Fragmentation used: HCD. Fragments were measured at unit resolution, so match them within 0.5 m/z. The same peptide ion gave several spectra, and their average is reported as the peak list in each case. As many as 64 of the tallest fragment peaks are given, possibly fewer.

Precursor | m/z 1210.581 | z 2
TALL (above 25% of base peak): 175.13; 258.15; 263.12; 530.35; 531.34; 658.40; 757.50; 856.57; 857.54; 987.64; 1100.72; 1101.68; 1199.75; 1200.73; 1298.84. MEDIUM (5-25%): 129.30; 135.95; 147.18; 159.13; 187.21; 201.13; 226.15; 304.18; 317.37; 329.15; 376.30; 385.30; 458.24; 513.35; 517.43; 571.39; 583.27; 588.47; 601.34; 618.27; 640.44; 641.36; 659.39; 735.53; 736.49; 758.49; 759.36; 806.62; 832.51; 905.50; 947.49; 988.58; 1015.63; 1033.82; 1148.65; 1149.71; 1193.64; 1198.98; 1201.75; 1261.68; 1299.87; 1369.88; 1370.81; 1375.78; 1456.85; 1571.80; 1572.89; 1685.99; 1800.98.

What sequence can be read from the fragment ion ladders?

Precursor m/z 1210.581, charge 2+, neutral mass 2419.147 Da.

The y series goes from the C-terminus, and its starting value is water plus a proton (19.018):
y1 175.13: +156.11 = R
y2 304.18: +129.05 = E
y4 530.35: +226.17 = a gap, perhaps E + P, or L/I + L/I
y5 658.40: +128.05 = K/Q
y6 757.50: +99.10 = V
y7 856.57: +99.07 = V
y8 987.64: +131.07 = M
y9 1100.72: +113.08 = L/I
y10 1199.75: +99.03 = V
y11 1298.84: +99.09 = V
y12 1369.88: +71.04 = A
y13 1456.85: +86.97 = S
y14 1571.80: +114.95 = D
y15 1685.99: +114.19 = N
Between the last y ion and the whole peptide (MH+): 734.16 = a gap of unknown composition

b ions, from the N-terminus, starting at a proton (1.007):
b2 258.15: +257.14 = a gap, perhaps A + W, or E + K/Q, or R + T
b3 329.15: +71.00 = A
b4 458.24: +129.09 = E
b6 735.53: +277.29 = a gap, perhaps N + Y

Reading, N- to C-terminus: [257.14]AE[277.29]NDSAVVLMVV(K/Q)[226.17]ER (unresolved stretches are given as masses). I and L are not distinguished.

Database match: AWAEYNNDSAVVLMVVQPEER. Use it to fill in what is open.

257.14: AW, 257.116 by calculation
277.29: YN, 277.106 by calculation
226.17: PE, 226.095 by calculation
Its calculated mass is 2419.148 Da, and the precursor gives 2419.147.

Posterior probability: 0.99
Fragment annotation: 530.35 [y4]; 987.64 [y8]; 1100.72 [y9]; 1199.75 [y10]; 757.50 [y6]; 856.57 [y7]; 658.40 [y5]; 1200.73 [y10 isotope]; 1101.68 [y9 isotope]; 258.15 [b2]; 1298.84 [y11]; 175.13 [y1]; 857.54 [y7 isotope]; 531.34 [y4 isotope]; 758.49 [y6 isotope]; 329.15 [b3]; 1299.87 [y11 isotope]; 1369.88 [y12]; 641.36 [y5-NH3]; 1456.85 [y13]; 304.18 [y2]; 988.58 [y8 isotope]; 735.53 [b6]; 832.51 [b7-NH3]; 640.44 [y5-H2O]; 1370.81 [y12 isotope]; 947.49 [b8-NH3]; 513.35 [y4-NH3]; 659.39 [y5 isotope]; 1572.89 [y14 isotope]; 458.24 [b4]; 1685.99 [y15]; 1571.80 [y14]; 736.49 [b6 isotope]; 159.13 [imm. W]; 1193.64 [a11]